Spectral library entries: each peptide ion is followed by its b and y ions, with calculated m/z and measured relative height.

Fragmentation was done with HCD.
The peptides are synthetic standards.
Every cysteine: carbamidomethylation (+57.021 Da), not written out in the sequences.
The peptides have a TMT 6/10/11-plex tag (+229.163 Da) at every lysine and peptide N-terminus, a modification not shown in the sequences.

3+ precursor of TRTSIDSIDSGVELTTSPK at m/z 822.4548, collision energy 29
237.168	60	y2 2+
280.684	20	y3 2+
331.218	20	b1
376.276	290	y1
452.258	340	b6 2+
473.328	999	y2
495.775	40	b7 2+
552.317	60	b8 2+
560.361	380	y3
609.830	599	b9 2+
653.346	100	b10 2+
661.408	490	y4
681.869	430	y11 2+
731.391	370	b12 2+
762.456	569	y5
781.927	80	y13 2+
795.912	959	b13 2+
852.454	310	b14 2+
875.540	250	y6
902.978	150	b15 2+
903.510	270	b6
953.502	40	b16 2+
990.542	60	b7
997.018	50	b17 2+
1004.583	200	y7
1103.651	40	y8
1218.653	120	b9
1247.704	80	y10
1305.685	40	b10
1362.706	160	b11
1461.775	50	b12
1562.848	60	y13
1590.817	90	b13

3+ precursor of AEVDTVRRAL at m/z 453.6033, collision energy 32
258.174	10	y4 2+
301.207	60	b1
307.708	30	y5 2+
358.232	999	y6 2+
359.240	150	y3
415.746	20	y7 2+
430.250	300	b2
465.280	110	y8 2+
500.785	100	b7 2+
515.341	10	y4
529.318	160	b3
529.801	60	y9 2+
644.345	809	b4
715.457	10	y6
745.393	130	b5
844.461	20	b6

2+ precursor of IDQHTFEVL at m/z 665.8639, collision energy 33
132.102	20	y1
231.170	50	y2
343.254	10	b1
362.203	180	b4 2+
412.727	460	b5 2+
458.281	200	b2
486.261	150	b6 2+
550.782	999	b7 2+
586.340	180	b3
600.317	170	b8 2+
723.399	100	b4
824.446	40	b5
1100.557	10	b7

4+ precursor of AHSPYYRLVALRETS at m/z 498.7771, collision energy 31
106.050	29	y1
219.637	485	b2 2+
263.153	367	b3 2+
301.207	132	b1
438.266	543	b2
489.937	661	y12 3+
492.241	15	y4
518.947	103	y13 3+
522.812	15	y9 2+
525.298	235	b3
604.343	235	y10 2+
605.325	73	y5
676.362	88	y6
685.875	382	y11 2+
734.401	999	y12 2+
775.431	15	y7
777.917	118	y13 2+
888.515	15	y8

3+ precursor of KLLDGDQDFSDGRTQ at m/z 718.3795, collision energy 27
147.076	50	y1
248.124	40	y2
294.218	30	b1 2+
350.760	80	b2 2+
404.225	10	y3
407.302	180	b3 2+
461.247	599	y4
464.815	999	b4 2+
493.326	20	b5 2+
550.839	589	b6 2+
576.274	40	y5
587.428	10	b1
614.869	110	b7 2+
663.306	80	y6
672.382	659	b8 2+
745.916	100	b9 2+
789.432	60	b10 2+
810.374	220	y7
846.946	440	b11 2+
875.457	20	b12 2+
1053.460	100	y9
1225.508	130	y11